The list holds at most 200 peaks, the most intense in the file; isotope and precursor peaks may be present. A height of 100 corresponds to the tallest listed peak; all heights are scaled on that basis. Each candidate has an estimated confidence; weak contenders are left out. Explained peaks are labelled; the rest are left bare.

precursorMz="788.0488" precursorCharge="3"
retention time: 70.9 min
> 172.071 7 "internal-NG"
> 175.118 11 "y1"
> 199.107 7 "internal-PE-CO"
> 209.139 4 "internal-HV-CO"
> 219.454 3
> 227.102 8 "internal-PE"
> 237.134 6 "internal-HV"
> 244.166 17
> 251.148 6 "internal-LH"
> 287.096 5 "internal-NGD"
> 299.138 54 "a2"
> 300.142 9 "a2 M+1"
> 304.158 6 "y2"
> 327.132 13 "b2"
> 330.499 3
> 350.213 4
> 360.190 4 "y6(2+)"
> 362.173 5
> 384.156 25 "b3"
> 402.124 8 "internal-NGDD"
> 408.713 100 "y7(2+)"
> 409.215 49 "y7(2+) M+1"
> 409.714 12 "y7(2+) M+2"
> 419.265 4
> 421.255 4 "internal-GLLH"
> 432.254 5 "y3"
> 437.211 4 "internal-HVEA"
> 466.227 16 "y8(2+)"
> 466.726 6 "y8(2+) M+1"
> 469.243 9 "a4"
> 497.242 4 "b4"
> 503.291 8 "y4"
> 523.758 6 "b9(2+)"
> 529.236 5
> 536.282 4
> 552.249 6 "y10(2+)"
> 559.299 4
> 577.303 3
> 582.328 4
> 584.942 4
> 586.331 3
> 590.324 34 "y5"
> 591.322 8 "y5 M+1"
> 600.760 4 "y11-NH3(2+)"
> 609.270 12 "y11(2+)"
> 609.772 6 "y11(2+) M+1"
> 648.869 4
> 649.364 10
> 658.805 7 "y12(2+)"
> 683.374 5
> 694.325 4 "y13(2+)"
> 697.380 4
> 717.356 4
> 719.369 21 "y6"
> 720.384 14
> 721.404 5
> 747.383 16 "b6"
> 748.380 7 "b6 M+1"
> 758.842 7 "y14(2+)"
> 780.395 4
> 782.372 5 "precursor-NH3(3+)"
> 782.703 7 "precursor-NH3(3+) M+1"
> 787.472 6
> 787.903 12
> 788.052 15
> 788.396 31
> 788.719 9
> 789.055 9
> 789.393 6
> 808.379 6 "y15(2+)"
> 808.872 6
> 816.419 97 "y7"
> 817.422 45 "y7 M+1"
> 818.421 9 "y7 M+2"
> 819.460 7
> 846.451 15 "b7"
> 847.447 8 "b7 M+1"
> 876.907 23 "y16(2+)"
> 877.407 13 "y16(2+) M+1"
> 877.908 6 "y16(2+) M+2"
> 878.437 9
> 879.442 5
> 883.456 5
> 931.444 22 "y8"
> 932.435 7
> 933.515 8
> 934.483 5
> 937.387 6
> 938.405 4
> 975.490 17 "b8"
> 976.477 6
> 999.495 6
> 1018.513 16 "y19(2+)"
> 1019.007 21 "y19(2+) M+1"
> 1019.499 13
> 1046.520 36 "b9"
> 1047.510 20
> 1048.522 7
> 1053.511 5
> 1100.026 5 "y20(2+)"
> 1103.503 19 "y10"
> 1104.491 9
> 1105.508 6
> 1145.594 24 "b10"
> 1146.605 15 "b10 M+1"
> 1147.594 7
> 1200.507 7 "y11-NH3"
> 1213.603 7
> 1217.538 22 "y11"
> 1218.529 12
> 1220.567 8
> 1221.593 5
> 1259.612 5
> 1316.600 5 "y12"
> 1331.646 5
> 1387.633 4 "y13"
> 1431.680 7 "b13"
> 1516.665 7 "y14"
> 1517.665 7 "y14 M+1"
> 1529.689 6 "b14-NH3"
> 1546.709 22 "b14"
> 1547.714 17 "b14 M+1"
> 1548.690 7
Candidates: {"YYGLLHVEAVNGDDPESAKER": "99%"}
Mods: none
Theoretical neutral mass: 2361.1237 Da
Precursor error: +0.4 ppm
Intensity explained: 73%
Bonds covered: 19 of 20
Protein match: Transcription termination factor Rho (rho, A0ABM5M231)
Taxon: Bacillus atrophaeus
Neutral mass: 2361.125 Da
Order taken from the database: G12-D13

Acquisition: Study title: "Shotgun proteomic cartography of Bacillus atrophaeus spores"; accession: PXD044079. Sample organism: Bacillus atrophaeus ATCC 9372. Sample details: strain: ATCC 9372; material: spores; extract: SDS-PAGE single band, trypsin digest. Protease: trypsin. The mass spectrometer was Q Exactive HF.